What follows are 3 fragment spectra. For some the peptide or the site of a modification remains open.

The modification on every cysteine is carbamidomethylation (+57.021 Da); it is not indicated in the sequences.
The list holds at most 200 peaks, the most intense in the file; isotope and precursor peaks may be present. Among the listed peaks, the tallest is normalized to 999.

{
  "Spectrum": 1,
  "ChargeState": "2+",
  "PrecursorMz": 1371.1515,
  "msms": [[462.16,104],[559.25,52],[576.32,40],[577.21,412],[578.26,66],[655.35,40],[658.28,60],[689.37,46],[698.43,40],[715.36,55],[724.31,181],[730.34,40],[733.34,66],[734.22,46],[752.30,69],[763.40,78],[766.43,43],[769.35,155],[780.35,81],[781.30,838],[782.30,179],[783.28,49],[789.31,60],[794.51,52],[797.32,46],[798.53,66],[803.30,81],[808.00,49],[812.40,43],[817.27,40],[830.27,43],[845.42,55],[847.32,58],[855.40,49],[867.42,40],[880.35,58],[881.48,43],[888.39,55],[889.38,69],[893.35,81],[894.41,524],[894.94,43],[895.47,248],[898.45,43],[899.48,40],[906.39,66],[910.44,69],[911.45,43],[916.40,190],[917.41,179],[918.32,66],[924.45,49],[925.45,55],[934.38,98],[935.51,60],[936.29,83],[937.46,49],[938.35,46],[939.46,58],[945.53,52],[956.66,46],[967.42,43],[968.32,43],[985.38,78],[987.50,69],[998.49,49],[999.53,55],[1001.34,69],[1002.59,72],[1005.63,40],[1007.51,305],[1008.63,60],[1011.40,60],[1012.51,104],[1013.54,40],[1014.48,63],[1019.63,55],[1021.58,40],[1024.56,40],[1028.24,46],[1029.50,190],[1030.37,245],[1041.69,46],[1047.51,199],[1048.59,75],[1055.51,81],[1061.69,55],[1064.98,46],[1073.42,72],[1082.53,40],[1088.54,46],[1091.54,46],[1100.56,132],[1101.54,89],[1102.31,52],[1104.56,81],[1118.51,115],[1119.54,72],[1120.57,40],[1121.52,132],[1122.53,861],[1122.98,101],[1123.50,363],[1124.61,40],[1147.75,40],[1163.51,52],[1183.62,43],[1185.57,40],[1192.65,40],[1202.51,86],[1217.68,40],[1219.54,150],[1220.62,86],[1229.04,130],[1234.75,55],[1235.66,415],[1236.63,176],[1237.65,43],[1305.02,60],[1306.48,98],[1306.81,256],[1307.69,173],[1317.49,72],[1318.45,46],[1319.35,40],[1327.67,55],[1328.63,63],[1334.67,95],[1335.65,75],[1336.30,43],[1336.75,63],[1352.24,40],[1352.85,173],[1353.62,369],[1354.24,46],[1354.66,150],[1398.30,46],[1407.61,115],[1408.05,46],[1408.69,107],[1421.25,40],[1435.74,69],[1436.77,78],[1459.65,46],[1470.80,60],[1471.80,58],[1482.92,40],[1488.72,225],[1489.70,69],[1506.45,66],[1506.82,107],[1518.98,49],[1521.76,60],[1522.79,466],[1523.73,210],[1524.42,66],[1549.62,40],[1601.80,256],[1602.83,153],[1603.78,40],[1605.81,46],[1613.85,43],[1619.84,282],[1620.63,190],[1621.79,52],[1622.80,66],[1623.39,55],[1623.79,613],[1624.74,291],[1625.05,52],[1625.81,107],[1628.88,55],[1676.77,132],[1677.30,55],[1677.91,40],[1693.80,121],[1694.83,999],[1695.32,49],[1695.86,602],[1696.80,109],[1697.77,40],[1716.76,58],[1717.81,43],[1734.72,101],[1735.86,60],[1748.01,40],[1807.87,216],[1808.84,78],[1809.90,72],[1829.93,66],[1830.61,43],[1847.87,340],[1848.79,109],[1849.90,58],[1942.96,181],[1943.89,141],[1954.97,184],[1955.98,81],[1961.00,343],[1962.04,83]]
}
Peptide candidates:
- SINDVEEFIATDTAIDILGFN(deam)GEEK	0.95
Calculated monoisotopic mass: 2740.2967 Da
Error: -3.0 ppm
Intensity explained: 56%
Cleavages seen: 16 of 24
Stretches of unproven order: S1-E6, G22-K25
Labelled peaks: 1694.83 y16 | 1122.53 y10 | 781.30 y7 | 1623.79 y15 | 894.41 y8 | 1522.79 y14 | 1235.66 y11 | 577.21 y5 | 1961.00 b18 | 1847.87 b17 | 1007.51 y9 | 1624.74 y15 iso1 | 1619.84 b15 | 1306.81 y12 | 1601.80 b15-H2O | 1488.72 b14-H2O | 1807.87 y17 | 1523.73 y14 iso1 | 1047.51 b9 | 916.40 b8-H2O | 1029.50 b9-H2O | 1954.97 y18 | 724.31 y6 | 1942.96 b18-H2O | 782.30 y7 iso1 | 1236.63 y11 iso1 | 1307.69 y12 iso1 | 769.35 b7-H2O | 1602.83 b15-H2O iso1 | 1219.54 b11 | 1943.89 b18-H2O iso1 | 1100.56 b10-H2O | 1676.77 y16-H2O | 1118.51 b10 | 1407.61 y13 or a13 | 1848.79 b17 iso1 | 1506.82 b14 | 462.16 y4 | 1734.72 b16 | 934.38 b8 | 1334.67 b12 | 1202.51 b11-NH3 | 1220.62 b11 iso1 | 1962.04 b18 iso1 | 1104.56 y10-H2O | 1955.98 y18 iso1 | 1436.77 b13 iso1 | 1808.84 y17 iso1 | 1048.59 b9 iso1 | 1335.65 b12 iso1 | 1119.54 b10 iso1 | 1435.74 b13 | 578.26 y5 iso1 | 906.39 a8 | 1829.93 b17-H2O | 658.28 b6 | 935.51 b8 iso1 | 1008.63 y9 iso1 | 1735.86 b16 iso1 | 1716.76 b16-H2O | 559.25 y5-H2O | 1605.81 y15-H2O

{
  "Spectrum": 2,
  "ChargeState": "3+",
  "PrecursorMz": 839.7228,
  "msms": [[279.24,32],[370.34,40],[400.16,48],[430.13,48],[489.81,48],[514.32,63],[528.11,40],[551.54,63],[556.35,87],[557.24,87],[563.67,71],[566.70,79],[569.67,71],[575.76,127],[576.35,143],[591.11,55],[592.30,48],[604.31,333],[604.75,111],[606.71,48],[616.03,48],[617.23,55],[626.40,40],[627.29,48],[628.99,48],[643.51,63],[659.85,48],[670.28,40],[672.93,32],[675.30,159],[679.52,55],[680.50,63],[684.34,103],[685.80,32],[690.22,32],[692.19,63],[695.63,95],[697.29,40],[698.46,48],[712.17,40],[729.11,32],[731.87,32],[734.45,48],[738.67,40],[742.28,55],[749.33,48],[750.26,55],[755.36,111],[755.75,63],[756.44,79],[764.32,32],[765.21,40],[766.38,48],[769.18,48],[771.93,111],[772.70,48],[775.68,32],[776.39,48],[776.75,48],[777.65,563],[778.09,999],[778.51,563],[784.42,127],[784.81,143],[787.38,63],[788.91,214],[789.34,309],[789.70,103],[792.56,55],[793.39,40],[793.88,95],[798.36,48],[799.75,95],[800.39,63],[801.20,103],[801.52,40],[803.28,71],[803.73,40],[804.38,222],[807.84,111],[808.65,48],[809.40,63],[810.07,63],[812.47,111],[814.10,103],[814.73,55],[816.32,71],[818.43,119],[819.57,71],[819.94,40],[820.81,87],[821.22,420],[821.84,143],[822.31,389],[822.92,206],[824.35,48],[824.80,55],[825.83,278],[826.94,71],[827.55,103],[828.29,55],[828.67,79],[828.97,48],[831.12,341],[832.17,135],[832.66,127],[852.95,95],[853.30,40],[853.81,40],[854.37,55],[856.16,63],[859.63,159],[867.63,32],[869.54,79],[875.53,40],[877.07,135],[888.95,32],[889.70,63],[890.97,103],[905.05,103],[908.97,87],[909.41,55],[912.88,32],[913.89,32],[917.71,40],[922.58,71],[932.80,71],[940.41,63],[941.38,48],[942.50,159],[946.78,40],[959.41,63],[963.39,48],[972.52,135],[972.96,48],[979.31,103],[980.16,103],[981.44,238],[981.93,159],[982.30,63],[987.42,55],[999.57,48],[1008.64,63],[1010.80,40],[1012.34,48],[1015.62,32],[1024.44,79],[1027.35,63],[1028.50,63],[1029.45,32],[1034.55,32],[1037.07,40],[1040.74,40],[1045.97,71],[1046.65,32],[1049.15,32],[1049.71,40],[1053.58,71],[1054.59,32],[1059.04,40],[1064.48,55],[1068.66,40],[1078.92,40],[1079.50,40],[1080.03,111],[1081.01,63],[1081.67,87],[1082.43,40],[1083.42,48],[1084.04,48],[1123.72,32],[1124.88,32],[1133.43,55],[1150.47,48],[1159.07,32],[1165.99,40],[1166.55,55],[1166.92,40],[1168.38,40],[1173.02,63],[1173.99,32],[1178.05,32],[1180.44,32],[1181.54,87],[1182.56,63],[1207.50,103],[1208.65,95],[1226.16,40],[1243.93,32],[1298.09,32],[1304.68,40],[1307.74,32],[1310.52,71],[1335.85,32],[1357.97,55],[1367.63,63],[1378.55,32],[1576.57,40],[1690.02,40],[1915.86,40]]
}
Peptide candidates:
- GEP(ox)GAKGEAGAP(ox)GAQGPP(ox)GAHGEEGKR	0.70
- another sequence or form	0.30
Labelled peaks: 778.09 y25^3+ | 604.31 y12^2+ | 981.44 y21^2+ | 788.91 y16^2+ | 675.30 y6 | 972.52 y21-H2O^2+ | 575.76 y11^2+ | 812.47 y7 | 684.34 b16^2+ | 1207.50 y12 | 852.95 y18^2+ | 1208.65 y12 iso1 | 556.35 b6 or b13^2+ | 820.81 y26^3+ | 1053.58 y10 | 1310.52 b15 | 940.41 y9 | 1367.63 b16 | 742.28 b8 | 1150.47 y11

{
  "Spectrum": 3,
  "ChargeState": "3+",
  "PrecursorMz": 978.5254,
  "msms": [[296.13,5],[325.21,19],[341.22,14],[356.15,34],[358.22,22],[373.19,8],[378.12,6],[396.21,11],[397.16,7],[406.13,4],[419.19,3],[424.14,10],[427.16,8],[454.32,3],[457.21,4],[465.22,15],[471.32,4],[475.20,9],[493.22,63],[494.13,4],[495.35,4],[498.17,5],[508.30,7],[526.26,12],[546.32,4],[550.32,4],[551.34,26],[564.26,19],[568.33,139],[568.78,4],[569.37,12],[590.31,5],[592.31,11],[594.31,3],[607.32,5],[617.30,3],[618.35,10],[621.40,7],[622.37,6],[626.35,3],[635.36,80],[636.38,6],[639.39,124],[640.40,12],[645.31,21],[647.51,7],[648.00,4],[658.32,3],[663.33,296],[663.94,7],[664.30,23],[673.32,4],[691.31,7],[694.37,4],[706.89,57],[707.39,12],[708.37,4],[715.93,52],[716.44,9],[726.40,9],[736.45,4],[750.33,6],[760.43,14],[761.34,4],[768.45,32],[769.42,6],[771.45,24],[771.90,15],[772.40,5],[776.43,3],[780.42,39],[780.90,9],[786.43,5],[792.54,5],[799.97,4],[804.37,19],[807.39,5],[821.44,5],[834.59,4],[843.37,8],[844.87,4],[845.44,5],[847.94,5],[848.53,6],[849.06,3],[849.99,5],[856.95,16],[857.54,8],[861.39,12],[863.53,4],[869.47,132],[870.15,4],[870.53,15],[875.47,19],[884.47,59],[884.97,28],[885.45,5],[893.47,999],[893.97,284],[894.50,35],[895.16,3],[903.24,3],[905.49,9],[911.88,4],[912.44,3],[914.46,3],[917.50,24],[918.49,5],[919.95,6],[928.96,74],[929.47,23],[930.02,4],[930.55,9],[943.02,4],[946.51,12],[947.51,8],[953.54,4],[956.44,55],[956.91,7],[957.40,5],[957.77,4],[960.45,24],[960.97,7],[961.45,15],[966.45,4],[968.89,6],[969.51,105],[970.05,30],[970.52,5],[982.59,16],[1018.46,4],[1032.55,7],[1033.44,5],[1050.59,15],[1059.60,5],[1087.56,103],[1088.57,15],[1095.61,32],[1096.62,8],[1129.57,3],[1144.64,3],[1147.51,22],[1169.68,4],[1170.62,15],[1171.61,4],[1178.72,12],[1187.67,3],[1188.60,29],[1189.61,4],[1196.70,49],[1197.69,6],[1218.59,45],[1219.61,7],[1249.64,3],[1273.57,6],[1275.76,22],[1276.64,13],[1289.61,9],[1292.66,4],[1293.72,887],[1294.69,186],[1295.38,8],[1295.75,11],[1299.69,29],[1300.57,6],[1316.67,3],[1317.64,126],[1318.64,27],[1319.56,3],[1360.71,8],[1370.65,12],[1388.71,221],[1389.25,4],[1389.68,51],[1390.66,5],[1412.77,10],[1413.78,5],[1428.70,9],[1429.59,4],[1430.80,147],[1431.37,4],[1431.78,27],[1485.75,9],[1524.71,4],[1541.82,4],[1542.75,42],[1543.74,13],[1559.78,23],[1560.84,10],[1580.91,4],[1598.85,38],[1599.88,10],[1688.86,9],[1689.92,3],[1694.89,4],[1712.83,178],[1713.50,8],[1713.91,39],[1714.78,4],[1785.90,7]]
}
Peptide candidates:
- DKVKLHIKPDTPEIVLAQQN(deam)AVNM(ox)SK	0.20
- DKVKLHIKPDTPEIVLAQQNAVNM(ox)SK isolated at M+1	0.15
- DKVKLHIKPDTPEIVLAQQNAVN(deam)M(ox)SK	0.05
- TLIQKAHPELTFSSSTPLLFSSVSSQK	0.05
- another sequence or form	0.55
Labelled peaks under the best match: 928.96 y17-H2O^2+ | 780.42 y7 | 1275.76 b11 | 1276.64 b11 iso1

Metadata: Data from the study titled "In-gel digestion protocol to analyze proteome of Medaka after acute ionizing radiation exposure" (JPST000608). enzyme=trypsin. Fragment masses are of low resolution, good to about 0.5 m/z.